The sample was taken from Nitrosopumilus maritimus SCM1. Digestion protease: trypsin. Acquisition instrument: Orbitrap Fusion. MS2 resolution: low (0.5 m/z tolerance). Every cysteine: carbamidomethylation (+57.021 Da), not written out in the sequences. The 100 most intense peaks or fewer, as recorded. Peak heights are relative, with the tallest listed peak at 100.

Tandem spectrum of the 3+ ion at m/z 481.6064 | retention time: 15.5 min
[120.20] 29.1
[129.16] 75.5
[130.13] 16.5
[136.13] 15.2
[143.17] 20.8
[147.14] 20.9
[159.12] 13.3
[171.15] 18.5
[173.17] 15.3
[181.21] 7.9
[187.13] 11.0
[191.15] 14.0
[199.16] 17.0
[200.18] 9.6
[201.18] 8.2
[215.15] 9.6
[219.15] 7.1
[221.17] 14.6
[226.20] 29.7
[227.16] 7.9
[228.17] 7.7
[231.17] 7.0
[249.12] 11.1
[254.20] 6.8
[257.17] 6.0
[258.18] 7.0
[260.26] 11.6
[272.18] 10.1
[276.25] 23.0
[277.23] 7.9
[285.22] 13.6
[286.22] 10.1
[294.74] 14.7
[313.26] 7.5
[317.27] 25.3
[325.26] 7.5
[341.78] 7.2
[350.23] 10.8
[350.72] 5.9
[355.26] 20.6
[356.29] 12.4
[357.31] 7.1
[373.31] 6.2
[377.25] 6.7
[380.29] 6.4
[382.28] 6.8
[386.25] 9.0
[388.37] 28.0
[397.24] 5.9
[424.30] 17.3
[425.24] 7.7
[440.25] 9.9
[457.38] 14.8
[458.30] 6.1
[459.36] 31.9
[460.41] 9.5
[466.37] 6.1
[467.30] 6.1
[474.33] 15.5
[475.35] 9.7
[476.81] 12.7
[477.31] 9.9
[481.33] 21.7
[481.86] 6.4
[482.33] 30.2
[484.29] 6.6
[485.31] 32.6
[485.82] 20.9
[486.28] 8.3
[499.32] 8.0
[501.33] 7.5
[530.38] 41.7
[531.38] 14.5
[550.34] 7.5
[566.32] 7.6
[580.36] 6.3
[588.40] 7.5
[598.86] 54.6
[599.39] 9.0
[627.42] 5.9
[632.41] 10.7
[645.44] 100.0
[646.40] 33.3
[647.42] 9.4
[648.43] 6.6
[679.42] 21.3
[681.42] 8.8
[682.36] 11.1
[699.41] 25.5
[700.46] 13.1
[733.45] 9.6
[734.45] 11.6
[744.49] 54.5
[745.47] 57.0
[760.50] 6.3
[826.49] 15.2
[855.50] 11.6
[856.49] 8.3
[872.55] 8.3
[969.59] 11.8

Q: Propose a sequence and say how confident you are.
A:
* FKPTPQVDAAAGLK (prob. 0.99)

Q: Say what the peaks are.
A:
y1 147.14
y2 260.26
y3 317.27
y4 388.37
y5 459.36
y6 530.38
y7 645.44
y8 744.49
y9 872.55
y10 969.59
y10(2+) 485.31
b2 276.25
b3 373.31
b3(2+) 187.13
b4 474.33
b6 699.41
b6(2+) 350.23
y1-H2O 129.16
y7-H2O 627.42
b2-H2O 258.18
b3-H2O 355.26
b6-H2O 681.42
b6-NH3 682.36
b8(2+) or b4-NH3 457.38
y5 isotope 460.41
y6 isotope 531.38
y7 isotope 646.40
b6 isotope 700.46

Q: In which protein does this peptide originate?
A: Probable translation initiation factor IF-2 (infB, A9A2Z7), residues 296 to 309.

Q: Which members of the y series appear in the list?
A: y1, y2, y3, y4, y5, y6, y7, y8, y9 and y10.

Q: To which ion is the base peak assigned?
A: The annotation at m/z 645.44 is y7, which stands for the last 7 residues (DAAAGLK), charge 1+.

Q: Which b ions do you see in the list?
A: b2, b3, b4 and b6.